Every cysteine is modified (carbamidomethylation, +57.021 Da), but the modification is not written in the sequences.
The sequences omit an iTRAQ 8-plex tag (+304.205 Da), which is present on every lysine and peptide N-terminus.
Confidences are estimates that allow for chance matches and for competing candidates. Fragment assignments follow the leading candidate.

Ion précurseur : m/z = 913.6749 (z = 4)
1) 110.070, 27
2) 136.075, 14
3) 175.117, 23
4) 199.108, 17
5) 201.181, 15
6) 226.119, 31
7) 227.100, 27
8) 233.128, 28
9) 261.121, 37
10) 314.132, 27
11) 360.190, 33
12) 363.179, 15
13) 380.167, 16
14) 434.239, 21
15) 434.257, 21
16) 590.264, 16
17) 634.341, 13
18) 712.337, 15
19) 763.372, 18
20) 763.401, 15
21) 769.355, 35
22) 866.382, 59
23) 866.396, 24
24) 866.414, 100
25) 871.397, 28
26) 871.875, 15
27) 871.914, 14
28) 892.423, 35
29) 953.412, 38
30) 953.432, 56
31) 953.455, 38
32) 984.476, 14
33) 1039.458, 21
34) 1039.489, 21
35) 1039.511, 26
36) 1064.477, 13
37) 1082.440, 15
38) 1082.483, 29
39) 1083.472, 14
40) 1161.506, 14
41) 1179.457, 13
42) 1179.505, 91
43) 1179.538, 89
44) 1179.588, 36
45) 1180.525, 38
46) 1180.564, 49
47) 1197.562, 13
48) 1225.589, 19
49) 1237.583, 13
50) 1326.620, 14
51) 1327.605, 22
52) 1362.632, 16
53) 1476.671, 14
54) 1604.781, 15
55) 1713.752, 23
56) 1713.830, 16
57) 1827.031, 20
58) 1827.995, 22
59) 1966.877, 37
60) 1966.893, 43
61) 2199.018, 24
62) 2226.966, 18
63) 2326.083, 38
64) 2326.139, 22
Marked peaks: 175.117 is y1, 712.337 is y6, 769.355 is y7, 866.396 is y8, 953.432 is y9, 1082.483 is y10, 1179.538 is y11, 590.264 is y11^2+, 1326.620 is y12, 434.257 is b1, 634.341 is b3, 763.372 is b4, 892.423 is b5, 1039.489 is b6, 1225.589 is b7, 1362.632 is b8, 1476.671 is b9, 871.397 is b11^2+, 1966.893 is b13, 2326.083 is b16, 1064.477 is y10-H2O, 1161.506 is y11-H2O, 360.190 is internal PYV, 363.179 is internal QHP, 380.167 is internal HNQ, 110.070 is imm(H), 136.075 is imm(Y)
Peptide call: EAEEEFWHNQHPQPYVFPESPGGTSYER
Match probability: 99%
Formula: C158[13C]7H227N42[15N]O52; Matched intensity: 40%; Bond coverage: 18 of 27; Protein match: NADH dehydrogenase [ubiquinone] 1 beta subcomplex subunit 9 (NDUFB9, A0ABI7YNV7); Residues whose order the peaks leave open: A2-E3, Q10-H11, P12-Q13, P14-V16, G23-E27

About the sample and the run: This one is from Felis catus. Experimental condition: time: 7 days post-infection. Proteolytic enzyme: trypsin. The mass spectrometer used for acquisition was TripleTOF 5600.